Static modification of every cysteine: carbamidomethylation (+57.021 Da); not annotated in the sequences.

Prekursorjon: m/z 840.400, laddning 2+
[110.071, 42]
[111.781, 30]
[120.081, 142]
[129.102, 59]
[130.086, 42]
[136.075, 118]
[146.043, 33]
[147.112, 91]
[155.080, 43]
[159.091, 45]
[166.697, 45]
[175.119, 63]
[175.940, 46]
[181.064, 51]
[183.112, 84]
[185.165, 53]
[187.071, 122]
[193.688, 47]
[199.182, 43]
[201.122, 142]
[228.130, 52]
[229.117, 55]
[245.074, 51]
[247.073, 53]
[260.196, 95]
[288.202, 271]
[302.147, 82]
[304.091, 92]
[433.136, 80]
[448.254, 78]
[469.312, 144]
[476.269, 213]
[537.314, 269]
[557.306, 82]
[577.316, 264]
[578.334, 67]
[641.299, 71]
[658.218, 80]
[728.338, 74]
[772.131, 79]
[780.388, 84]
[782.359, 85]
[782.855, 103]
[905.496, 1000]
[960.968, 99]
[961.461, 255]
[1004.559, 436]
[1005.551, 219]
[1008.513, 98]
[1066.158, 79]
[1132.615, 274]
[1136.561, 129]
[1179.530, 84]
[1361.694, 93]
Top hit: GEMDNQVSQLTSELK picked at isotope +1
Confidence in the match: probable
Next best: none close
Mods: none; Calculated monoisotopic mass: 1677.7880 Da; Source protein: Collectin-11 (COLEC11, Q9BWP8); Residues: 123-137; Precursor neutral mass: 1678.785 Da (M+1 peak); Residues the ladder does not order: G1-E2, S8-L10, S12-E13
Fragment ions:
y1 147.11
y2 260.20
y4 476.27
y5 577.32
y8 905.50
y9 1004.56
y10 1132.62
y12 1361.69
b2 187.07
b4 433.14
y1-H2O 129.10
y1-NH3 130.09
b6-NH3 658.22
internal MD 247.07

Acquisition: The analysed material came from Homo sapiens. The technique used to fragment the peptides was HCD.